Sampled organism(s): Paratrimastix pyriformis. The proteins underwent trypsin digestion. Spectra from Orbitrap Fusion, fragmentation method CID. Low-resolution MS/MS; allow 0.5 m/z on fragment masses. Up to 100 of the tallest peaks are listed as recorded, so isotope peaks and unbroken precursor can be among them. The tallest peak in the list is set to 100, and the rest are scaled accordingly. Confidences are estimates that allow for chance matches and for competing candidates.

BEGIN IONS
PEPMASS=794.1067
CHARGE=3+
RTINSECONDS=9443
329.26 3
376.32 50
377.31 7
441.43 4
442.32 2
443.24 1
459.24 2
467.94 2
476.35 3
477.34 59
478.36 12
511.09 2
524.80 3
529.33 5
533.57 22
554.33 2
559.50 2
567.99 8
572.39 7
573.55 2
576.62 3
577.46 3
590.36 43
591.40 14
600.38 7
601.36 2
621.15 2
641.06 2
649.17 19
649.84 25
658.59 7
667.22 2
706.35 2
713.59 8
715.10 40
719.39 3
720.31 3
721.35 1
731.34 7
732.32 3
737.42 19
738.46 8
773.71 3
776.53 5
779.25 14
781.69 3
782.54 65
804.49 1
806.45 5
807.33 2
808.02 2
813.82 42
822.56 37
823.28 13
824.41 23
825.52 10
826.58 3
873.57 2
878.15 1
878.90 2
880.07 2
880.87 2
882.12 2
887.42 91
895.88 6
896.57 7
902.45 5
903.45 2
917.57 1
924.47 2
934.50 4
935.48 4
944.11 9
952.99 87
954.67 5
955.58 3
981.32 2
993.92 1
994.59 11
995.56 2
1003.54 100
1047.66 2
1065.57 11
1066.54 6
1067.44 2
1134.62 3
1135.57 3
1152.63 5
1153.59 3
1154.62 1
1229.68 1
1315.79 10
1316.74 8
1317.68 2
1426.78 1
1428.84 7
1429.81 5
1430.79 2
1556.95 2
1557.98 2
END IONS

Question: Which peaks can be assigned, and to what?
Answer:
  376.32 y(1) +K[+229.1629]
  477.34 y(2) +T
  590.36 y(3) +L
  737.42 y(4) +F
  824.41 y(5) +S
  329.26 b(1) +[+229.1629]-V
  529.33 b(3) +SL
  600.38 b(4) +A
  902.45 b(7) +MGN
  1152.63 b(9) +YS
  1428.84 b(11) +YL
  715.10 b(11)++
  779.25 b(12)++ +Q
  822.56 b(13)++ +S
  952.99 b(15)++ +FL
  459.24 y(2)-H2O
  719.39 y(4)-H2O
  806.45 y(5)-H2O
  934.50 y(6)-H2O
  713.59 b(5)-H2O
  1134.62 b(9)-H2O
  567.99 b(9)-H2O++
  813.82 b(13)-H2O++
  533.57 b(8)++ or y(7)++
  1065.57 y(7) or b(8)
  1315.79 y(9) or b(10)
  377.31 y(1) iso1
  478.36 y(2) iso1
  591.40 y(3) iso1
  601.36 b(4) iso1
  738.46 y(4) iso1
  807.33 y(5)-H2O iso1
  903.45 b(7) iso1
  1153.59 b(9) iso1
  1429.81 b(11) iso1

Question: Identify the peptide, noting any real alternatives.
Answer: [+229.1629]-VSLAMGNYSYLQSFLTK[+229.1629]
P(correct): 99%
Competing matches: none

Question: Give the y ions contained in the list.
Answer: y1, y2, y3, y4 and y5.

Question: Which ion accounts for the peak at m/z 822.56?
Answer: The signal at m/z 822.56 is annotated b(13)++: the first 13 residues (VSLAMGNYSYLQS), charge 2+.

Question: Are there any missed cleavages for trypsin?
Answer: None.

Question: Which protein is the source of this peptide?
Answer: COP9 signalosome complex subunit 1 (PAPYR_806, A0ABQ8UWF7), residues 194 to 210.